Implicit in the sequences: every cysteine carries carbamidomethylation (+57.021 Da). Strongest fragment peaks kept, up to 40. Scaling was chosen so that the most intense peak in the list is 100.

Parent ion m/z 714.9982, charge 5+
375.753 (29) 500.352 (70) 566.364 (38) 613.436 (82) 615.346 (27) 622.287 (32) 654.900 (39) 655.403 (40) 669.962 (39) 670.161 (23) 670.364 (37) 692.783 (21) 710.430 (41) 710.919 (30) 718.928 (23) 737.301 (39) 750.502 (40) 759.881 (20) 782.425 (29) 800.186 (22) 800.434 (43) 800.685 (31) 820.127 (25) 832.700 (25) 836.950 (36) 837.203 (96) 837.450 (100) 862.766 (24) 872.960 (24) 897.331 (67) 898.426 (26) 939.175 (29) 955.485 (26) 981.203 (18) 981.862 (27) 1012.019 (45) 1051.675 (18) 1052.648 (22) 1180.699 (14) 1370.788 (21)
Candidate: LIFAGKQLEDGRTLSDYNIQKESTLHLVLRL, probability 90%
Molecular formula: C160H264N44O48; Bonds covered: 8 of 30; Precursor neutral mass: 3569.955 Da; Order not shown by the fragments: L1-K6, Q7-D16, Y17-I19, E22-L25, V28-L31
Marked peaks:
* 375.753 = y_6++
* 500.352 = y_4+
* 613.436 = y_5+
* 654.900 = y_11++
* 655.403 = y_11++ isotope
* 718.928 = y_12++
* 750.502 = y_6+
* 872.960 = b_16++
* 981.203 = y_25+++
* 1180.699 = y_10+

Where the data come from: The material is from Homo sapiens. Sample details: material: urine; method: MStern blot, Q Exactive, 75 min gradient, DDA. Fragmentation mode: HCD.